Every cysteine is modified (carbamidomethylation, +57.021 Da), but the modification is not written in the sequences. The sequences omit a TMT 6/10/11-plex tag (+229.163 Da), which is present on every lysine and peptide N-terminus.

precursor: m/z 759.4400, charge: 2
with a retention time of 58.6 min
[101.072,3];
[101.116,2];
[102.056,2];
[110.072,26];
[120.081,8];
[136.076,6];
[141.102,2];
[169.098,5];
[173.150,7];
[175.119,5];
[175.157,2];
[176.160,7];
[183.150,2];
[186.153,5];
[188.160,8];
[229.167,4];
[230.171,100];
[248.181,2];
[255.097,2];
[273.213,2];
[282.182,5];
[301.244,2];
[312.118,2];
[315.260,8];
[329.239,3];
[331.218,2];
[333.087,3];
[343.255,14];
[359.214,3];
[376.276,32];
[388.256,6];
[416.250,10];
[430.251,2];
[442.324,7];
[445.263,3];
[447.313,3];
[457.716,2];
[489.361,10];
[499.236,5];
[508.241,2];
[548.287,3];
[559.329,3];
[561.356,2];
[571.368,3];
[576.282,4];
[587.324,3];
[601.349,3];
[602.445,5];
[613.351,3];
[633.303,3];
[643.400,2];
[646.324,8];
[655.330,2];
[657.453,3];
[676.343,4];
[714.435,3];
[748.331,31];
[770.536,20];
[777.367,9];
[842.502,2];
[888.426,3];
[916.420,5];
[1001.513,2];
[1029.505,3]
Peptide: WCGDPALLK, 90%
Modifications: only the fixed ones | Monoisotopic mass: 1516.8478 Da | Intensity explained: 54% | Bonds covered: 7 of 8 | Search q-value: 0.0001 | Order not shown by the fragments: P5-A6
Fragment ions:
mz,ion
376.276,y(1)
489.361,y(2)
602.445,y(3)
770.536,y(5)
416.250,b(1)
576.282,b(2)
633.303,b(3)
748.331,b(4)
916.420,b(6)
1029.505,b(7)
388.256,a(1)
548.287,a(2)
888.426,a(6)
1001.513,a(7)
282.182,PAL internal
333.087,CGD internal
230.171,tag ion

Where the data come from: The sample under study is from Mus musculus. Experimental condition: material: skeletal muscle. Protein cleavage by trypsin. The instrument used was Q Exactive HF.